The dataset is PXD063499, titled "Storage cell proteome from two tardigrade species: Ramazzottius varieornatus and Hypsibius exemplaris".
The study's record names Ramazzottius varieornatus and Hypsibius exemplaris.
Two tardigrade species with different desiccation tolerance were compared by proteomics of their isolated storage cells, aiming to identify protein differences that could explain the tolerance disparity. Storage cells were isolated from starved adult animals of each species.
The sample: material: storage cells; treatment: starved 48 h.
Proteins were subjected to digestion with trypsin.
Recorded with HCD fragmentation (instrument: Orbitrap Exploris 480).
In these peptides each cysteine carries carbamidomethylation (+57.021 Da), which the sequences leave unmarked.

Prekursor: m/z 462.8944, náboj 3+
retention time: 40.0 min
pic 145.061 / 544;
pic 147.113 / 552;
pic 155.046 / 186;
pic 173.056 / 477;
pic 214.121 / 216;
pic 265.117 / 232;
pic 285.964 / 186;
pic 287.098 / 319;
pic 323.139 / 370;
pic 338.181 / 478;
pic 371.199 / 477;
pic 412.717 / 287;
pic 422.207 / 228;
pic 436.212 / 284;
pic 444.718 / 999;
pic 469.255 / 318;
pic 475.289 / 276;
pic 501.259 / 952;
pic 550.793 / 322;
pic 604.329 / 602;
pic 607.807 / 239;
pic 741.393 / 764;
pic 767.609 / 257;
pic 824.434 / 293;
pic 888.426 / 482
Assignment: DGNVLM(ox)HESQIK (prob. 99%)
Mods: oxidation on M6 | Formula: C57H95N17O21S | Precursor mass error: +0.3 ppm | Matched intensity: 72% | Backbone bonds with an ion: 8 of 11 | Observed mass: 1385.661 Da
Identified fragments:
147.11 y1
475.29 y4
604.33 y5
741.39 y6
371.20 y6^2
888.43 y7
444.72 y7^2
501.26 y8^2
550.79 y9^2
173.06 b2
287.10 b3
412.72 y7-CH4SO^2
155.05 b2-H2O
145.06 a2
214.12 NV internal